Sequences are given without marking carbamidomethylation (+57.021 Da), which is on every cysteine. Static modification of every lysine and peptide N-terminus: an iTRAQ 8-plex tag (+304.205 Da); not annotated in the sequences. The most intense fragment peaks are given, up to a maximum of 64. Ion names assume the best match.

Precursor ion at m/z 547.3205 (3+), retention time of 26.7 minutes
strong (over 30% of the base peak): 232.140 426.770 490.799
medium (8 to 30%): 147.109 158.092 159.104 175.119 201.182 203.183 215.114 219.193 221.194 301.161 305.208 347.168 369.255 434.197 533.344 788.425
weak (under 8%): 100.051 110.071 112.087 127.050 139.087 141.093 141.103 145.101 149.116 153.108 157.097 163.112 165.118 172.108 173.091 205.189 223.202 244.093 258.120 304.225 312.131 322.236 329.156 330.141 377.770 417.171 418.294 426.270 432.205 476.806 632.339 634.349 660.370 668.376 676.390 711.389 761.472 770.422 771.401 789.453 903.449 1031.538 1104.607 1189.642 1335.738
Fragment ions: y2 at 232.140 | b2++ at 426.770 | b3++ at 490.799 | y1 at 175.119 | y3 at 347.168 | y4 at 434.197 | b1++ at 369.255 | y1-NH3 at 158.092 | y7 at 788.425 | y2-NH3 at 215.114 | y7-NH3 at 771.401 | y6 at 660.370 | y8 at 903.449 | y3-H2O at 329.156 | y3-NH3 at 330.141 | y4-NH3 at 417.171 | imm(R-NH3) at 112.087 | int. DQ at 244.093 | y7-H2O at 770.422
Proposed sequence: KDQLISN(+0.98)GR, confident
Monoisotopic mass: 1638.9514 Da; Error: -7.2 ppm; Intensity explained: 54%; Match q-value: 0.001; Source protein: Protein-arginine deiminase (PADI6, A0A452EN92); Protein positions: 527-535; Species: Capra hircus; Neutral mass: 1638.940 Da; Order not fixed by the main ion series: none

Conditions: Biological source: Capra hircus. Recorded for this sample: strain: Anhui white goat; material: ovary; itraq mix: prepubertal and pubertal ovaries. Digestion enzyme: trypsin. MS instrument: Q Exactive HF.